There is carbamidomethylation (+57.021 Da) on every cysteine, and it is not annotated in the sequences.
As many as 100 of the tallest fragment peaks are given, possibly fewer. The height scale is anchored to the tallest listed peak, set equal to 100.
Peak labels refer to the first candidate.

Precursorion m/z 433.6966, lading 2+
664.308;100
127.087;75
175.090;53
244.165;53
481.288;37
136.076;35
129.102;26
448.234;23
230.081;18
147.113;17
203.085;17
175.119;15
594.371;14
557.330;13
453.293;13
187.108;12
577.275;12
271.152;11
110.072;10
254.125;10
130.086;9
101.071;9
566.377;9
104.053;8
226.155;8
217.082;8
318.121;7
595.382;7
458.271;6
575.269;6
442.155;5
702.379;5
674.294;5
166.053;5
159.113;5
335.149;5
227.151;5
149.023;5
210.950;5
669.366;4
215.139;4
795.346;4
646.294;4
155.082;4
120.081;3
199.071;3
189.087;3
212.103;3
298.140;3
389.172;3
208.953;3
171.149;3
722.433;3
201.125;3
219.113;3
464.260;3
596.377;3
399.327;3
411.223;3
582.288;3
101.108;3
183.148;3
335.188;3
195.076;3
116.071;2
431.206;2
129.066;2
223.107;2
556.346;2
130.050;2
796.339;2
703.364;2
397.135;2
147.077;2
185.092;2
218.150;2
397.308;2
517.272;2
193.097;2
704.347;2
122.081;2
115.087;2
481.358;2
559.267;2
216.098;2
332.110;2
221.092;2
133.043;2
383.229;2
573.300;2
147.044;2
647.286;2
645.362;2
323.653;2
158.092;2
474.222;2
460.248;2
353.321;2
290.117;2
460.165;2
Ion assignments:
- imm. M, 104.053
- imm. C(cam), 133.043
- y1-NH3, 158.092
- a2, 175.090
- y1, 175.119
- b2, 203.085
- b3, 290.117
- y2-NH3, 318.121
- y5-H2O^2+, 323.653
- y2, 335.149
- y6-H2O^2+, 389.172
- y3-NH3, 431.206
- y3, 448.234
- y4-H2O, 559.267
- y4, 577.275
- y5-H2O, 646.294
- y5-NH3, 647.286
- y5, 664.308
- y6, 795.346
Peptide candidates:
- AMSELCR [firm]
Mods: only the fixed ones; Chemical formula: C33H59N11O12S2; Calculated mass: 865.3786 Da; Precursor error: +0.0 ppm; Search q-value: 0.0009; Source protein: 4-hydroxy-tetrahydrodipicolinate synthase (dapA-2, Q2SXB3); Protein positions: 222-228; Residues whose order the peaks leave open: none

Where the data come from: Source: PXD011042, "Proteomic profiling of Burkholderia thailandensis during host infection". The study covers Homo sapiens and Burkholderia thailandensis. The proteins had been digested by trypsin. Note that the instrument was Q Exactive.